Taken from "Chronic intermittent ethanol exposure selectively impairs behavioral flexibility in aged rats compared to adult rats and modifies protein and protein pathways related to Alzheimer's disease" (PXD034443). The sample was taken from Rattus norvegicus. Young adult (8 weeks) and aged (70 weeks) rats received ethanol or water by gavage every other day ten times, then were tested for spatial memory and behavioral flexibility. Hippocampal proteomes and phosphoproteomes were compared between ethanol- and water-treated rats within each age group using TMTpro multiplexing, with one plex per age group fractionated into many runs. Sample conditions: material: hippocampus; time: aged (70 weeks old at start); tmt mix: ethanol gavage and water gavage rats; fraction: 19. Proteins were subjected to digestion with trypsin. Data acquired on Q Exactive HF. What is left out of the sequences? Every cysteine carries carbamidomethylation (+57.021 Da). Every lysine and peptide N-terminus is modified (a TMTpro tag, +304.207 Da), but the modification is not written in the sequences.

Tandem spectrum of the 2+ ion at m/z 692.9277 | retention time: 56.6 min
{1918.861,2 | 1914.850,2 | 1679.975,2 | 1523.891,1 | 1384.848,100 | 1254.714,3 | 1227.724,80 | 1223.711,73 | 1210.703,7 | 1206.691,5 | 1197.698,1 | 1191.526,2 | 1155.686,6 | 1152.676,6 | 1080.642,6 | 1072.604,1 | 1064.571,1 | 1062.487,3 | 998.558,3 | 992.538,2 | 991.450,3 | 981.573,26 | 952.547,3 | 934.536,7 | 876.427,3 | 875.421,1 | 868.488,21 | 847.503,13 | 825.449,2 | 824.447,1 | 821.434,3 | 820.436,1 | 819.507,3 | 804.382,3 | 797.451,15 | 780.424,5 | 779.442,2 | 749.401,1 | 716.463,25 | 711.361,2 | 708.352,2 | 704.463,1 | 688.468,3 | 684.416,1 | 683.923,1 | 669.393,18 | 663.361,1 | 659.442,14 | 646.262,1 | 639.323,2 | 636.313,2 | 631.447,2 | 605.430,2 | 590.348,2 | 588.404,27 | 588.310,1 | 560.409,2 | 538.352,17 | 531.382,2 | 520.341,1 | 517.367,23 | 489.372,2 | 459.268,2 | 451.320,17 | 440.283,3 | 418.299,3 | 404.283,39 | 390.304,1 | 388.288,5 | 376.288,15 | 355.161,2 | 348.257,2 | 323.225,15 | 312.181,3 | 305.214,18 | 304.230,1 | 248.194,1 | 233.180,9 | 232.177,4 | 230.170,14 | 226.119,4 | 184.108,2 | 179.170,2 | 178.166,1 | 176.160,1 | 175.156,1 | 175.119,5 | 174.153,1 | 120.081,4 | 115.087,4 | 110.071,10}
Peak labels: 451.320 [y1], 538.352 [y2], 669.393 [y3], 797.451 [y4], 868.488 [y5], 981.573 [y6], 404.283 [b1], 517.367 [b2], 588.404 [b3], 716.463 [b4], 847.503 [b5], 934.536 [b6], 520.341 [y2-H2O], 779.442 [y4-H2O], 780.424 [y4-NH3], 376.288 [a1], 489.372 [a2], 560.409 [a3], 688.468 [a4], 819.507 [a5], 683.923 [precursor-H2O^2+], 684.416 [precursor-NH3^2+], 1384.848 [precursor], 305.214 [whole tag]
Possible sequences: {"VLAQMSK": "99%"}
Modifications: only the fixed ones | Formula: C49[13C]14H111N11[15N]4O16S | Calculated mass: 1383.8405 Da | Precursor error: +0.2 ppm | Matched intensity: 52% | Bonds covered: 6 of 6 | Measured neutral mass: 1383.841 Da
Probable co-eluting peptide: LLGAPQEADASEEGVQR, charge 3, m/z 692.03; its peaks: 175.119 [y1], 459.268 [y4], 531.382 [b2], 588.310 [y5], 659.442 [b4], 804.382 [y7], 875.421 [y8]